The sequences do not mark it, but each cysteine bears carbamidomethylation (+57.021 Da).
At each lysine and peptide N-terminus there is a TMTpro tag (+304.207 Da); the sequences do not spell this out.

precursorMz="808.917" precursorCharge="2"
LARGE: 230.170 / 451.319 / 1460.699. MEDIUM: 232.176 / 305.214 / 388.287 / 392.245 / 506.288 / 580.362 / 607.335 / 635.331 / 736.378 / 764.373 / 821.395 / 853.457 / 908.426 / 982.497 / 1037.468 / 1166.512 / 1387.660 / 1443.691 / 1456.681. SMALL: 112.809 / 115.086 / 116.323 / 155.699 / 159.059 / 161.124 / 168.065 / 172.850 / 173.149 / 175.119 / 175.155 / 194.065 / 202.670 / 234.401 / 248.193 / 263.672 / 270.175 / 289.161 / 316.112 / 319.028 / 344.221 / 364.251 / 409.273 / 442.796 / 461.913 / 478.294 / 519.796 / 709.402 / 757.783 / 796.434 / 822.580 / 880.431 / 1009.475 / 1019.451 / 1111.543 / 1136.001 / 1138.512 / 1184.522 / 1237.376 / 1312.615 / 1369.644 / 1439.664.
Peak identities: {"305.214": "whole tag", "316.112": "EEG internal", "364.251": "a1+", "392.245": "b1+", "451.319": "y1+", "478.294": "a2+", "506.288": "b2+", "580.362": "y2+", "607.335": "a3+", "635.331": "b3+", "709.402": "y3+", "736.378": "a4+", "764.373": "b4+", "796.434": "y4+", "821.395": "b5+", "853.457": "y5+", "880.431": "a6+", "908.426": "b6+", "982.497": "y6+", "1009.475": "a7+", "1019.451": "b7-H2O+", "1037.468": "b7+", "1111.543": "y7+", "1138.512": "a8+", "1166.512": "b8+"}
ID: SNEEGSEEK
Certainty: 99%
Modified residues: only the fixed ones | Theoretical neutral mass: 1615.8186 Da | Share of listed intensity explained: 50% | Protein: 14-3-3 protein sigma (Sfn, O70456) | Protein positions: 69-77 | Order taken from the database: none

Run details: Sample species: Mus musculus. Conditions of this sample: material: chondrocytes; extract: total protein (unenriched); fraction: 10. The proteins were cleaved with trypsin. What were the spectra measured on? Orbitrap Fusion Lumos.